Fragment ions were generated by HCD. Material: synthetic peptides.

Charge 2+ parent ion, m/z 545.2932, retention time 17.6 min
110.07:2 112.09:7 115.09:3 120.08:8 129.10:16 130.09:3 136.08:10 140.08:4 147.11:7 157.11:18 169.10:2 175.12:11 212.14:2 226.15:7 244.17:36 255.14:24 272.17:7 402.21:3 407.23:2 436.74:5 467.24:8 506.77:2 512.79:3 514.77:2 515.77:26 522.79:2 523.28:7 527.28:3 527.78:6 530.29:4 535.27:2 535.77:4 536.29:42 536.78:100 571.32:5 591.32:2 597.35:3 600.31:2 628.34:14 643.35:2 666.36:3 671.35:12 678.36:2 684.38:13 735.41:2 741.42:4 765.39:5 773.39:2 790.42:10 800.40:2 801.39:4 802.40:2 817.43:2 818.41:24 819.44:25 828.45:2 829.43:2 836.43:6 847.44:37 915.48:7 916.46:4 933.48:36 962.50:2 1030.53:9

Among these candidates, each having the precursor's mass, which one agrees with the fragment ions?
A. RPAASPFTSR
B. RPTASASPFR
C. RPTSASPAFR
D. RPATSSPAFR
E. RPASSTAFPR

Candidate E.

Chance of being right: 99%
Fragment assignments:
mz,ion
536.78,precursor-NH3^2+
536.29,precursor-H2O^2+
933.48,y(9)
255.14,y(2)-NH3
818.41,b(8)
157.11,y(1)-H2O
671.35,b(7)
175.12,y(1)
790.42,a(8)
467.24,y(9)^2+
120.08,imm F
915.48,b(9)
272.17,y(2)
112.09,imm R-NH3
836.43,y(8)
765.39,y(7)
801.39,b(8)-NH3
916.46,y(9)-NH3
402.21,y(3)-NH3
600.31,b(6)
678.36,y(6)
643.35,a(7)
800.40,b(8)-H2O
591.32,y(5)
169.10,internal-PA
Probable second peptide in the scan: NRVLNSYPK (2+), giving y(1) 147.11, y(2) 244.17, y(3) 407.23, b(5) 597.35, b(6) 684.38, b(7) 847.44